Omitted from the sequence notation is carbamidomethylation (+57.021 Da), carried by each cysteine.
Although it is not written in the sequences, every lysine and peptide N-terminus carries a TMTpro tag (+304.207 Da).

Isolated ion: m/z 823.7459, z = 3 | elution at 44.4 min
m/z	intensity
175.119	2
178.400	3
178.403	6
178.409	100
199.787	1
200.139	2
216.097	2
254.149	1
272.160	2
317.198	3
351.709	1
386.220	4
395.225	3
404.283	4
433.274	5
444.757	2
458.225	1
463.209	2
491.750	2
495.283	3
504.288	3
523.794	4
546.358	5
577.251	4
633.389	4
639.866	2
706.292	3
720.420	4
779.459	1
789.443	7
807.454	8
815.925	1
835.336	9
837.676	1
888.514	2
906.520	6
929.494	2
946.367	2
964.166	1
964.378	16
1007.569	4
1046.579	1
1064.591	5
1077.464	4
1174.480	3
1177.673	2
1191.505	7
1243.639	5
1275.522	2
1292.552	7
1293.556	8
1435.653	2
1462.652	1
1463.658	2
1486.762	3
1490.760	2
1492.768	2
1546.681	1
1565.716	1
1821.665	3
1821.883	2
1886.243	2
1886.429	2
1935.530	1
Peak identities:
* 175.119 = y1+
* 463.209 = y3+
* 577.251 = y4+
* 706.292 = y5+
* 835.336 = y6+
* 964.378 = y7+
* 1077.464 = y8+
* 1191.505 = y9+
* 1292.552 = y10+
* 1462.652 = y12+
* 433.274 = b1+
* 546.358 = b2+
* 633.389 = b3+
* 720.420 = b4+
* 807.454 = b5+
* 906.520 = b6+
* 1007.569 = b7+
* 1064.591 = b8+
* 1177.673 = b9+
* 946.367 = y7-H2O+
* 1174.480 = y9-NH3+
* 1275.522 = y10-NH3+
* 1546.681 = y13-NH3+
* 789.443 = b5-H2O+
* 888.514 = b6-H2O+
* 1046.579 = b8-H2O+
* 779.459 = a5+
* 254.149 = internal TGL-H2O
* 272.160 = internal TGL
* 458.225 = internal TNIE
* 1293.556 = y10+ M+1
* 1463.658 = y12+ M+1
Proposed peptides:
1. QLSSSVTGLTNIEEENCQR (confidence 99%)
Modified residues: only the fixed ones | Molecular formula: C94[13C]7H170N28[15N]2O39S | Theoretical neutral mass: 2468.2138 Da | Explained intensity: 43% | Bond coverage: 17 of 18 | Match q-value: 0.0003 | From protein: Ras GTPase-activating-like protein IQGAP1 (IQGAP1, P46940) | Protein positions: 478-496 | Precursor neutral mass: 2468.216 Da | Order not fixed by the main ion series: C17-Q18

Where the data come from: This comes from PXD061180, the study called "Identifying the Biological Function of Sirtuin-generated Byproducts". The sample material stems from Homo sapiens. Experimental condition: strain: HCT116; material: cell lysate; extract: soluble fraction after 48-58 °C heat gradient; multiplexed treatments: water control, O-acetyl-ADP-ribose, ADP-ribose, nicotinamide, NAD, AMP (1 mM each). Proteolysis: trypsin. Recorded with HCD fragmentation (instrument: Orbitrap Fusion Lumos).